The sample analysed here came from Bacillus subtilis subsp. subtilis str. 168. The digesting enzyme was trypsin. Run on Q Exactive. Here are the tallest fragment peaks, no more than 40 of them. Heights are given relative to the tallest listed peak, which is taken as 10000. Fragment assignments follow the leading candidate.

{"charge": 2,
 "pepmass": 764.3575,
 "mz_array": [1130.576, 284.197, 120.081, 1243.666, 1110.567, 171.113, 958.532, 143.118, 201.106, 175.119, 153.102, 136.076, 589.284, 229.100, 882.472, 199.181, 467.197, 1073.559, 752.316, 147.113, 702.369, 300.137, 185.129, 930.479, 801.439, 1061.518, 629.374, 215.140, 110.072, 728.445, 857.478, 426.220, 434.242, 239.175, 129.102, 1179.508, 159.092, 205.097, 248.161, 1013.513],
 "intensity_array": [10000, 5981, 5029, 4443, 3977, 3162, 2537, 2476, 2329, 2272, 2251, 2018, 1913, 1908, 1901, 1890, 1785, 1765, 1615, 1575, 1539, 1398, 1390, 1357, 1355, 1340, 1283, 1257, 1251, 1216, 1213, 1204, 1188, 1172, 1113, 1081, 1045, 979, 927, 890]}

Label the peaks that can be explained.
110.072  imm(H)
120.081  imm(F)
136.076  imm(Y)
175.119  y1
205.097  b2
426.220  y3
467.197  b4
589.284  y4
702.369  y5
801.439  y6
930.479  y7
1061.518  y8

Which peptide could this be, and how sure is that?
  FGFDMEVLYHNR (prob. 99%)

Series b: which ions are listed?
b2 and b4.

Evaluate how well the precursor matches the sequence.
Calculated m/z 764.3561 implies an error of +1.8 ppm.